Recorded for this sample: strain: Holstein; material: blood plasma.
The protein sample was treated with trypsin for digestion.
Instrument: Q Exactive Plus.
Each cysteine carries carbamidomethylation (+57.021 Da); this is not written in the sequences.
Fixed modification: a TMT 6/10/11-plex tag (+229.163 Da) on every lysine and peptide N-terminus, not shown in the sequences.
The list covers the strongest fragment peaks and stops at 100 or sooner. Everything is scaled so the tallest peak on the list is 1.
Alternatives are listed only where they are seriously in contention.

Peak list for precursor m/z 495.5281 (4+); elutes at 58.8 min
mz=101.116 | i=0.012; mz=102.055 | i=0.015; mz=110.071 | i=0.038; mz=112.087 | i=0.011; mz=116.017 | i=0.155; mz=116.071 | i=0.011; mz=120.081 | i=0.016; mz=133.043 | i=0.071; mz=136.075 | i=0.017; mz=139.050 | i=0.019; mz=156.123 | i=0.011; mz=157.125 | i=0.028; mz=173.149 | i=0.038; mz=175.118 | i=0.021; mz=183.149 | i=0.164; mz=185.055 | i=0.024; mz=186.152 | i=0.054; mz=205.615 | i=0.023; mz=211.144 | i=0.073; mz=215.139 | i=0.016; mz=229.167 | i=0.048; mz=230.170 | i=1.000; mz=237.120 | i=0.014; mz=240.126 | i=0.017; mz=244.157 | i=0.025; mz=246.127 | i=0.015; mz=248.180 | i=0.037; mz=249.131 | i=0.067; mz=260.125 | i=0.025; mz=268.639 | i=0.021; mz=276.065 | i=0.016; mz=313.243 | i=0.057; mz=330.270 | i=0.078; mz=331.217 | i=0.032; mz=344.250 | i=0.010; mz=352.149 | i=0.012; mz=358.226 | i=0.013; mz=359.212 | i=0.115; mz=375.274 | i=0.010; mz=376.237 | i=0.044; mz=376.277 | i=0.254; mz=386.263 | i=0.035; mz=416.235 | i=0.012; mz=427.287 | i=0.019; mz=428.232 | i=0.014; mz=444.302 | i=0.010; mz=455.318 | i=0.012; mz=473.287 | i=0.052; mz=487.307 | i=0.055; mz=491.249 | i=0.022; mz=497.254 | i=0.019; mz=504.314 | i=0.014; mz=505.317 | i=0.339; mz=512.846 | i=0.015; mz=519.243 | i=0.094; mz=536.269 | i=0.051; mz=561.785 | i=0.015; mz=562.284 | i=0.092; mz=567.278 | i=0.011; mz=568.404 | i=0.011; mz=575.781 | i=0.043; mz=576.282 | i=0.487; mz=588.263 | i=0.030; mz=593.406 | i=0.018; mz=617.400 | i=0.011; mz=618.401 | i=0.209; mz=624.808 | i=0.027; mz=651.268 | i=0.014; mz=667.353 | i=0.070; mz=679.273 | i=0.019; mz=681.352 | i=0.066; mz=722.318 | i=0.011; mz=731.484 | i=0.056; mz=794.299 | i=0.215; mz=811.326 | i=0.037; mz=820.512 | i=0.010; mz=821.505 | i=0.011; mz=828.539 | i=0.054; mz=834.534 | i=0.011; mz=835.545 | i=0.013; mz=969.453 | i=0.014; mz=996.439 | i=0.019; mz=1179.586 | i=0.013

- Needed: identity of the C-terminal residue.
  It is lysine (K).

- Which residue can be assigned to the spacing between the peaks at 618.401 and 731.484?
  Subtraction gives 113.083, which matches the residue mass of leucine or isoleucine (L/I) (113.084).

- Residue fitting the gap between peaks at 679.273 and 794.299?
  The spacing of 115.026 matches aspartate (D), whose residue mass is 115.027.

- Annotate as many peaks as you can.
  - 376.277: y1
- 505.317: y2
- 618.401: y3
- 731.484: y4
- 828.539: y5
- 593.406: y6++
- 359.212: b1
- 519.243: b2
- 679.273: b3
- 794.299: b4
- 576.282: b5++
- 624.808: b6++
- 681.352: b7++
- 487.307: y2-H2O
- 244.157: y2-H2O++
- 567.278: b5-H2O++
- 331.217: a1
- 491.249: a2
- 183.149: PL-CO internal
- 211.144: PL internal
- 276.065: CD internal
- 455.318: KP internal
- 568.404: KPL internal
- 102.055: imm E
- 133.043: imm C(cam)
- 230.170: cleaved tag

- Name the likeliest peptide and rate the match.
  ECCDKPLLEK
Estimated probability: 99%
Other possibilities: -